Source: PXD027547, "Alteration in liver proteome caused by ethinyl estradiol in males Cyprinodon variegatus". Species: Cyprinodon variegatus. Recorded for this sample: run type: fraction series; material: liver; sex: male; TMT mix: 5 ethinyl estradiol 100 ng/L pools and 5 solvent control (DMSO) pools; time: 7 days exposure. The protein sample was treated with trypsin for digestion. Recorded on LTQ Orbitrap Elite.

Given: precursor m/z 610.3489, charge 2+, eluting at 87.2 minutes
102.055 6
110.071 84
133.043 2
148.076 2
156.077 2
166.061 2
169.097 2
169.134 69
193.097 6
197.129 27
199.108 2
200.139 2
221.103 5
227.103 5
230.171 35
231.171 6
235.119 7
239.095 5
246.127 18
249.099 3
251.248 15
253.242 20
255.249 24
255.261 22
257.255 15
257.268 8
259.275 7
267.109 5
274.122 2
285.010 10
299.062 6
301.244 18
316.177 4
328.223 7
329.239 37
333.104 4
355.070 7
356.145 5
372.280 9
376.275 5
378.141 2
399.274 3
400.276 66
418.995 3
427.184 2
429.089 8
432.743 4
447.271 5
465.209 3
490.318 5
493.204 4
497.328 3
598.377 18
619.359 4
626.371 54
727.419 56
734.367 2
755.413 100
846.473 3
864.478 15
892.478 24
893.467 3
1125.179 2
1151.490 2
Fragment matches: 231.171 (y2), 328.223 (y3), 329.239 (b1), 400.276 (b2), 497.328 (b3), 626.371 (b4), 755.413 (b5), 892.478 (b6), 447.271 (y4-H2O), 301.244 (a1), 372.280 (a2), 598.377 (a4), 727.419 (a5), 864.478 (a6), 169.097 (internal AP), 169.134 (internal PV-CO), 197.129 (internal PV), 199.108 (internal PE-CO), 227.103 (internal PE), 235.119 (internal HP), 249.099 (internal EH-H2O), 267.109 (internal EH), 356.145 (internal PEE), 427.184 (internal APEE), 493.204 (internal PEEH), 102.055 (imm E), 110.071 (imm H), 230.171 (tag ion)
Likeliest peptide: [TMT6plex]-VAPEEHPVL
Conf.: near certain, 99%
Next best: none found
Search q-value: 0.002
Peptide ends: one end was not made by the enzyme